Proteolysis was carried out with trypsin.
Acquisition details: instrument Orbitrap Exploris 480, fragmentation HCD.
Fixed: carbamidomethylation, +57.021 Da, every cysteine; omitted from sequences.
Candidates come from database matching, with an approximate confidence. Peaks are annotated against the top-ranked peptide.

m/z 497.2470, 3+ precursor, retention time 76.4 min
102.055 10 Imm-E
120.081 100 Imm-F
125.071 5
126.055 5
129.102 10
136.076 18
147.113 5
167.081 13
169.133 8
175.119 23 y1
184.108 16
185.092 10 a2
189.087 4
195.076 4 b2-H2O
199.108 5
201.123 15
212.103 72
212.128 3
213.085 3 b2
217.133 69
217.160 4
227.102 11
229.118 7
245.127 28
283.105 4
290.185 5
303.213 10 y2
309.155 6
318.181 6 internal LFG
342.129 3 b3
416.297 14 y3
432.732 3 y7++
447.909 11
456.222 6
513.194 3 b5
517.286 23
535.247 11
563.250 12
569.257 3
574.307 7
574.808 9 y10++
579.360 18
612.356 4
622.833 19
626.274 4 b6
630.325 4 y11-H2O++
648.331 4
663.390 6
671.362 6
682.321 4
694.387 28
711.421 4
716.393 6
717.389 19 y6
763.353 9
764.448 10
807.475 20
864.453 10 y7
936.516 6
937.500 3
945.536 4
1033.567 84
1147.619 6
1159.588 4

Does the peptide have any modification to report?
Nope.

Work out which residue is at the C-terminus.
R = arginine.

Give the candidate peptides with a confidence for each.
{"DPEGNLFGDELKR": "99%"}
Likely co-fragmented peptide: FPPNPEIDYIKR (3+), giving b2 245.127, b4 456.222, y4 579.360, b6 682.321, y5 694.387, y6 807.475, y7 936.516, y8 1033.567